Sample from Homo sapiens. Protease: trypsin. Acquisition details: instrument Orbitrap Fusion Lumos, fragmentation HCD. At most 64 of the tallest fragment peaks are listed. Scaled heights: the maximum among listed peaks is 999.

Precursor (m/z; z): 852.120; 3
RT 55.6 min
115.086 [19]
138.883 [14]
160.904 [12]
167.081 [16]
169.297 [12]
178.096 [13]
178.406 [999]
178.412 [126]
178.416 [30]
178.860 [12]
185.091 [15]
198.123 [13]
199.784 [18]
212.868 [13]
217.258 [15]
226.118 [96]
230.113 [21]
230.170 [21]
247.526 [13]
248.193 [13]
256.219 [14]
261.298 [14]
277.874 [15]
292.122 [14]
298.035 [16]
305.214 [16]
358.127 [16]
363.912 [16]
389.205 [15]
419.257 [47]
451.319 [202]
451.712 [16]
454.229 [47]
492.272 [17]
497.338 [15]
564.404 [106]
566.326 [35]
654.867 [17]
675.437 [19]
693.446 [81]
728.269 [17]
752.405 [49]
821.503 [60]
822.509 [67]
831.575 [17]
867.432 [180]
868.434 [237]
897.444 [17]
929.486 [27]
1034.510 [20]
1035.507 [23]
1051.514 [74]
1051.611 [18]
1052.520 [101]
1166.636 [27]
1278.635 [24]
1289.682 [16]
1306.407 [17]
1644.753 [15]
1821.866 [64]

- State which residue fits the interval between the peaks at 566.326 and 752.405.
  Taking the difference yields 186.079, in agreement with tryptophan (W), residue mass 186.079.

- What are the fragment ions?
  y1 +K[TMTpro] (451.319), y2 +I (564.404), y3 +E (693.446), y4 +Q (821.503), b1 +[TMTpro]-N (419.257), b2 +F (566.326), b3 +W (752.405), b4 +D (867.432), b6 +PS (1051.514), y3-H2O (675.437), internal PQLD (454.229), intact tag (305.214)

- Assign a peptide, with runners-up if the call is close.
  [TMTpro]-NFWDPSPQLDTQQEIK[TMTpro]
Conf.: confident, 99%
Other contenders: n/a

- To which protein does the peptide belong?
  WD repeat-containing protein 41 (WDR41, Q9HAD4), residues 261 to 276.

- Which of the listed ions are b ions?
  b1, b2, b3, b4 and b6.

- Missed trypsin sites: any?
  It has none.